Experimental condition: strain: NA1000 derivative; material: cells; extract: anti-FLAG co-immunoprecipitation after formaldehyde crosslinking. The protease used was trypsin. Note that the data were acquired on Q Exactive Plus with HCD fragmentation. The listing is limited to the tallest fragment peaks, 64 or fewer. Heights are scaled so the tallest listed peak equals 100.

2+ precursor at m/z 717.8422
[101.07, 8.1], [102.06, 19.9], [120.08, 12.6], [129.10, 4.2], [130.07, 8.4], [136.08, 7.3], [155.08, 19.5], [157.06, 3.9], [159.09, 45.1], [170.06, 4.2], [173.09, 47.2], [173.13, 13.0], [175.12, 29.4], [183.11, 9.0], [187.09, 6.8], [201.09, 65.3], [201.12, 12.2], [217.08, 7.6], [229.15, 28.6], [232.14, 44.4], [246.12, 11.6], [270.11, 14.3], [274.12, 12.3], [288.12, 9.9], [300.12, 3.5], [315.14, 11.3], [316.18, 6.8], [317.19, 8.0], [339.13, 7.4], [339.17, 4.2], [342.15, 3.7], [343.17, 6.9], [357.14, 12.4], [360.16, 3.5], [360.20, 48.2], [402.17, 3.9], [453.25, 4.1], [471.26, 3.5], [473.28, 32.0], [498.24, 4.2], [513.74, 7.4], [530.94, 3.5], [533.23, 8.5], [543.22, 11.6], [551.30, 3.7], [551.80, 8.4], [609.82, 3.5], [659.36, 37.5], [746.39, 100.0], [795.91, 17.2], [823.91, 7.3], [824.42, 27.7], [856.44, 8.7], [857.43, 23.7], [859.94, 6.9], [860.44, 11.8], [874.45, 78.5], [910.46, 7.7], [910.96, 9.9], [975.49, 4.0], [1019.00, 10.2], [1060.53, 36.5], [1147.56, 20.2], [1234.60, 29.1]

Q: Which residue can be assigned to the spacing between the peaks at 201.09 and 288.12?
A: Observed 87.03, residue mass 87.03, matched to serine (S).

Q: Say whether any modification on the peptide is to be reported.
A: No modifications to list.

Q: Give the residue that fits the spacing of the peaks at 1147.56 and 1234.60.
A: The observed gap, 87.04, agrees with the residue mass of serine (S), 87.03.

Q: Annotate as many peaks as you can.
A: 175.12 [y1 +R], 232.14 [y2 +G], 360.20 [y3 +Q], 473.28 [y4 +I], 659.36 [y5 +W], 746.39 [y6 +S], 874.45 [y7 +Q], 1060.53 [y8 +W], 1147.56 [y9 +S], 1234.60 [y10 +S], 201.09 [b2 +AE], 288.12 [b3 +S], 343.17 [y3-NH3], 856.44 [y7-H2O], 857.43 [y7-NH3], 270.11 [b3-H2O], 357.14 [b4-H2O], 543.22 [b5-H2O], 173.09 [a2], 217.08 [ES internal], 246.12 [SW-CO internal], 274.12 [SW internal], 315.14 [WQ internal], 402.17 [SWQ internal], 101.07 [immonium Q], 102.06 [immonium E], 159.09 [immonium W]

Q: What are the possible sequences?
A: {"AESSWQSWIQGR": "99%"}